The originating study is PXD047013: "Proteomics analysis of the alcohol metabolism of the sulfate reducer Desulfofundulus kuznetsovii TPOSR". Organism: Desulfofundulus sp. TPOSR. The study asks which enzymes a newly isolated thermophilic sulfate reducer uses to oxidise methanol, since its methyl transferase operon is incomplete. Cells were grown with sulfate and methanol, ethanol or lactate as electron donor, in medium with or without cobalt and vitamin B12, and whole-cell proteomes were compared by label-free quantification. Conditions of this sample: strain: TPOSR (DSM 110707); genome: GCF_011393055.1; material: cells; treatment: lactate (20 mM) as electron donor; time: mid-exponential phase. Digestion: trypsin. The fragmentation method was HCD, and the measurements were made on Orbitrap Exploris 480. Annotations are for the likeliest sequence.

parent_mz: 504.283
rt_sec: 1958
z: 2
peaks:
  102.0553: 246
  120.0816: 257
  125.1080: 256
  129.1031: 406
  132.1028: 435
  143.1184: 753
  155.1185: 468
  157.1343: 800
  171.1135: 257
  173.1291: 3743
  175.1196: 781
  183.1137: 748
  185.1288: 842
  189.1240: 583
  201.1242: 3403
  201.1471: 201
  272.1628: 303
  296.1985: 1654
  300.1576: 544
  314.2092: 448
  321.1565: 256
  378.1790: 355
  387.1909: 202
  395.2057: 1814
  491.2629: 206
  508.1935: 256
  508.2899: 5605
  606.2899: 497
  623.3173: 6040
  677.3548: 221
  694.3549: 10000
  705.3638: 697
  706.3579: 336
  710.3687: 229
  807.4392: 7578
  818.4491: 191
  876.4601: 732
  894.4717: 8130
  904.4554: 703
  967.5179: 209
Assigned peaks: 694.35 = y6 | 894.47 = y8 | 807.44 = y7 | 623.32 = y5 | 508.29 = y4 | 173.13 = a2 | 201.12 = b2 | 395.21 = y3 | 296.20 = b3-H2O | 185.13 = int LA | 157.13 = int LA-CO | 175.12 = y1 | 143.12 = int LG-CO | 183.11 = b2-H2O | 876.46 = y8-H2O | 300.16 = int LAD | 606.29 = y5-NH3 | 314.21 = b3 | 378.18 = y3-NH3 | 272.16 = int SLA | 171.11 = int LG | 321.16 = y2-NH3 | 491.26 = y4-NH3 | 387.19 = int SLAD
Interpretation: LSLADLGYR (confidence 99%)
Modifications: none | Chemical formula: C45H74N12O14 | Calculated mass: 1006.5447 Da | Bond coverage: 7 of 8 | Source protein: Heterodisulfide reductase subunit A (SAMN02745219_00967, A0A1M6DM15) | Location: 597-605 | Precursor neutral mass: 1006.551 Da | Specificity: one end was not made by the enzyme